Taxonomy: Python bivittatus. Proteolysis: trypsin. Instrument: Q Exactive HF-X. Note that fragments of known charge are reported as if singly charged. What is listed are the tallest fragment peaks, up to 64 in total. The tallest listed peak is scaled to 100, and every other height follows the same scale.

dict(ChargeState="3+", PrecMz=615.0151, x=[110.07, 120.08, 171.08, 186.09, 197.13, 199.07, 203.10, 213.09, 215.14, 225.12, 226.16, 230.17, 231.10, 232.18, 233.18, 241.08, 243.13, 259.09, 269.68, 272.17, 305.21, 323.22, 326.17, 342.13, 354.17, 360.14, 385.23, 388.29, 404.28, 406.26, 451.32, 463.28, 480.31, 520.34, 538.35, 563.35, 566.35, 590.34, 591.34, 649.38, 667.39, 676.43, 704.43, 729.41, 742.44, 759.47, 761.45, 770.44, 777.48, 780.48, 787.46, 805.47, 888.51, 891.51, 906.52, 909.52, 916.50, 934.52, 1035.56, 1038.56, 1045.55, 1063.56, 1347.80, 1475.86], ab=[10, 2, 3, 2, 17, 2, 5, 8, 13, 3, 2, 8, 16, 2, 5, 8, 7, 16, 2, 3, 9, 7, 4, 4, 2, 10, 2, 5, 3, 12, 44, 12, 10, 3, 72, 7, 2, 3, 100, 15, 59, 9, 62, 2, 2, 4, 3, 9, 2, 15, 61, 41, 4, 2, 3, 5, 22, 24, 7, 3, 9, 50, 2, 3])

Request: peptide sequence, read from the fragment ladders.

The 3+ precursor at m/z 615.0151 corresponds to a neutral mass of 1842.023 Da.

y series read C-terminus first; origin at water plus a proton (19.018):
y1 451.32: +432.30 = K(+304.21)
y2 538.35: +87.03 = S
y3 667.39: +129.04 = E
y4 780.48: +113.09 = L/I
y5 909.52: +129.04 = E
y6 1038.56: +129.04 = E
Difference between MH+ and the last y ion: 804.47 = a gap, not read here

The b series goes from the N-terminus, and its starting value is a proton (1.007):
b1 406.26: +405.25 = T with the terminal +304.21
b2 463.28: +57.02 = G
b3 591.34: +128.06 = Q
b4 704.43: +113.09 = L/I
b5 805.47: +101.04 = T
b6 934.52: +129.05 = E
b7 1063.56: +129.04 = E

The match is the peptide [TMTpro]-TGQLTEEIESK[TMTpro]. Its calculated mass is 1842.023 Da. These steps cannot tell L from I.

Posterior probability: 0.99
Annotation: 186.09 int(GQ), 197.13 int(LT-H2O), 203.10 int(TE-CO), 213.09 int(TE-H2O), 215.14 int(LT), 225.12 int(EI-H2O), 226.16 y1^2+, 231.10 int(TE), 241.08 int(EE-H2O), 243.13 int(EI), 259.09 int(EE), 269.68 y2^2+, 305.21 whole tag, 342.13 int(TEE-H2O), 360.14 int(TEE), 406.26 b1, 451.32 y1, 463.28 b2, 520.34 y2-H2O, 538.35 y2, 563.35 a3, 591.34 b3, 649.38 y3-H2O, 667.39 y3, 676.43 a4, 704.43 b4, 777.48 a5, 780.48 y4, 787.46 b5-H2O, 805.47 b5, 891.51 y5-H2O, 906.52 a6, 909.52 y5, 916.50 b6-H2O, 934.52 b6, 1035.56 a7, 1038.56 y6, 1045.55 b7-H2O, 1063.56 b7